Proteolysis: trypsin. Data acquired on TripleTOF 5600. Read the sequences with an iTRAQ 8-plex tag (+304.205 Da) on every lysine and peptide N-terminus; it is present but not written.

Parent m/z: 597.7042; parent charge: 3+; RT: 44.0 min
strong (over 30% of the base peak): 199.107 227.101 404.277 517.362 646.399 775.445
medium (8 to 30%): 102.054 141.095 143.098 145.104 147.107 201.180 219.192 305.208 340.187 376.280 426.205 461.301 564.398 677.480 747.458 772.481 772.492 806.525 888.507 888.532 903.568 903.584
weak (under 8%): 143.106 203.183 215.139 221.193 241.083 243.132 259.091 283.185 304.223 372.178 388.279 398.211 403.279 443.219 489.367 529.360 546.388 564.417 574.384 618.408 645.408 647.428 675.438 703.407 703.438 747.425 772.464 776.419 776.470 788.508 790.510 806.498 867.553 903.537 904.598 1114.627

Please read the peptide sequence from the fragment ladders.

With a charge of 3+, the precursor at m/z 597.7042 amounts to 1790.091 Da as a neutral molecule.

From the C-terminus, the y series, with water plus one proton (19.018) as its origin:
y2 564.398: +545.380 = a mass that would fit K(+304.21) + L/I
y3 677.480: +113.082 = L/I
y4 806.525: +129.045 = E
y5 903.584: +97.059 = P
Remaining mass between the last y ion and MH+: 887.51 = a gap (residues unknown)

Stepping through the b ions from the N-terminus, beginning from a proton (1.007):
b1 404.277: +403.270 = V with the terminal +304.21
b2 517.362: +113.085 = L/I
b3 646.399: +129.037 = E
b4 775.445: +129.046 = E
b5 888.532: +113.087 = L/I
b7 1114.627: +226.095 = a mass that would fit E + P
Last b ion to MH+ minus water: 658.46 = a gap (residues unknown)

So far the sequence reads VLEELPEL[545.380 Da], with masses in place of the unread parts. L = Leu or Ile.

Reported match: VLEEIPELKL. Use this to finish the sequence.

545.380 = K(+304.21)L (calculated 545.384)
Total: 1790.101 Da calculated, 1790.091 Da from the precursor.

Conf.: 99%
Peak labels: imm E at 102.054; int(PE-28) at 199.107; int(LE-28) at 215.139; int(PE) at 227.101; int(EE-18) at 241.083; int(LE) at 243.132; int(EE) at 259.091; tag ion at 305.208; int(EIP) at 340.187; a1 at 376.280; b1 at 404.277; a2 at 489.367; b2 at 517.362; y2-18 at 546.388; y2 at 564.398; a3 at 618.408; b3 at 646.399; y3 at 677.480; int(PELK) at 772.481; b4 at 775.445; y4-18 at 788.508; y4 at 806.525; b5 at 888.532; y5 at 903.584; b7 at 1114.627